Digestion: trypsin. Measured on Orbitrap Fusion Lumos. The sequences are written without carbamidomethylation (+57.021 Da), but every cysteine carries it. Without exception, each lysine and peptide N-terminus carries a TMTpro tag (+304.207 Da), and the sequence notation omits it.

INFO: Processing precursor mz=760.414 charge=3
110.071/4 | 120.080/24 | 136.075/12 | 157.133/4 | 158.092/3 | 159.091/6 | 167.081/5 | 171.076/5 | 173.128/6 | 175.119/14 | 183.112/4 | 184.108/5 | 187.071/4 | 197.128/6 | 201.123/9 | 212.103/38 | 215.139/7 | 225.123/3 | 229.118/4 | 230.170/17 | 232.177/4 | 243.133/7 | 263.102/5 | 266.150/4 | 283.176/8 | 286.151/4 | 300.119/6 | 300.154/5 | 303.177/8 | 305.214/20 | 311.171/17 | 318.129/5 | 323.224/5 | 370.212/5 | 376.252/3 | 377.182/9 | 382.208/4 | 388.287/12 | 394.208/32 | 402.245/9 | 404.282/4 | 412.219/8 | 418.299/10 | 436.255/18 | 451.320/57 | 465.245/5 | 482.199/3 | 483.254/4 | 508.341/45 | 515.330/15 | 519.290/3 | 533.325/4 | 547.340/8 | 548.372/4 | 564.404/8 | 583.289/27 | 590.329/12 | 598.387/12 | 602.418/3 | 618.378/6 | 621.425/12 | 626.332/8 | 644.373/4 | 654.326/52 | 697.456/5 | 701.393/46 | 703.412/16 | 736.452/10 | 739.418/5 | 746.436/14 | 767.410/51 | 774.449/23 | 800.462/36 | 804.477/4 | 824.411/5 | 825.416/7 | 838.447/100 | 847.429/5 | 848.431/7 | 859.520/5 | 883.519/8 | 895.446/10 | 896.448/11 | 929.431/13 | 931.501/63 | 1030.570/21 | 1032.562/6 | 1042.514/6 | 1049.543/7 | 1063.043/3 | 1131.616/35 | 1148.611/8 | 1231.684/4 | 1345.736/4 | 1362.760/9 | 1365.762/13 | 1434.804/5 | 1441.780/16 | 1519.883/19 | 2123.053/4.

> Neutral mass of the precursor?
2278.220 Da. Working: subtract the proton mass 1.00728 from the m/z, then multiply by 3.

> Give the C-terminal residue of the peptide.
That is arginine (R).

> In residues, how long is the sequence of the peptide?
Peptide length = 19 residues.

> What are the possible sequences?
MM[+15.9949]AIAPNVTVMVGELVGAR - probable

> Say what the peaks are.
y1-NH3	158.092
int VT-CO	173.128
y1	175.119
int VT-H2O	183.112
int PN-CO	184.108
int GE	187.071
int VT	201.123
int PN	212.103
int EL-CO	215.139
int EL-H2O	225.123
int EL	243.133
y3-NH3	286.151
int GEL	300.154
y3	303.177
intact tag	305.214
int PNV	311.171
int APNV	382.208
y4	402.245
int PNVT	412.219
b1	436.255
y5	515.330
b2-CH4SO	519.290
b2	583.289
b3-CH4SO	590.329
a3	626.332
y6	644.373
b3	654.326
y7	701.393
b4-CH4SO	703.412
a4	739.418
b4	767.410
b5-CH4SO	774.449
y8	800.462
b5	838.447
y9	931.501
y10	1030.570
b7	1049.543
y11	1131.616
b8	1148.611
y14	1441.780

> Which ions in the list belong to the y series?
y1, y3, y4, y5, y6, y7, y8, y9, y10, y11 and y14.

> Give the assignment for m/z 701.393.
That's y7 at m/z 701.393, in other words the last 7 residues (GELVGAR), charge 1+.

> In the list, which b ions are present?
b1, b2, b3, b4, b5, b7 and b8.

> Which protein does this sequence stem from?
Nucleolar protein 58 (Nop58, Q6DFW4), residues 279 to 297.